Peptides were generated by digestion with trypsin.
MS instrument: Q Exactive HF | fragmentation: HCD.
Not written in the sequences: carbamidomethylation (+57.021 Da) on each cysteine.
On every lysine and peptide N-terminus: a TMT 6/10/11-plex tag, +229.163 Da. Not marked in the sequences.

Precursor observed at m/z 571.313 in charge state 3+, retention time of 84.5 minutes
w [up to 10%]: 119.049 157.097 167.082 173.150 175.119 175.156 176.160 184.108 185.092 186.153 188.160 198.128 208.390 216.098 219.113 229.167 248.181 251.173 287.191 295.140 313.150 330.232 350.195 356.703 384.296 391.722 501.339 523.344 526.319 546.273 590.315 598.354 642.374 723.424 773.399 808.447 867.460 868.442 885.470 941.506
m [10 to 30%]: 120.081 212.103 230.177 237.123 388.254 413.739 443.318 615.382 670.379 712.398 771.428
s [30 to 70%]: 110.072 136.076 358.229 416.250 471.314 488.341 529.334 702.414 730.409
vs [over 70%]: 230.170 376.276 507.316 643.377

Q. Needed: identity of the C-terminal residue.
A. K, that is, lysine.

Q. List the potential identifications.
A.
#1 WLNSPNTYMK	high, 99%

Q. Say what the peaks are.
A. imm Y (136.076) | int. SP-CO (157.097) | int. SP-H2O (167.082) | int. PN-CO (184.108) | int. SP (185.092) | int. PN (212.103) | int. NT (216.098) | intact tag (230.170) | int. PNT-H2O (295.140) | int. PNT (313.150) | y1 (376.276) | a1 (388.254) | b1 (416.250) | a2 (501.339) | y2 (507.316) | b2 (529.334) | a3 (615.382) | b3 (643.377) | y3 (670.379) | a4 (702.414) | b4-H2O (712.398) | b4 (730.409) | y4 (771.428) | y5-H2O (867.460) | y5-NH3 (868.442) | y5 (885.470) | b6 (941.506)

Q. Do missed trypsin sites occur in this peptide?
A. Missed cleavages: none.

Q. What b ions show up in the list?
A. b1, b2, b3, b4 and b6.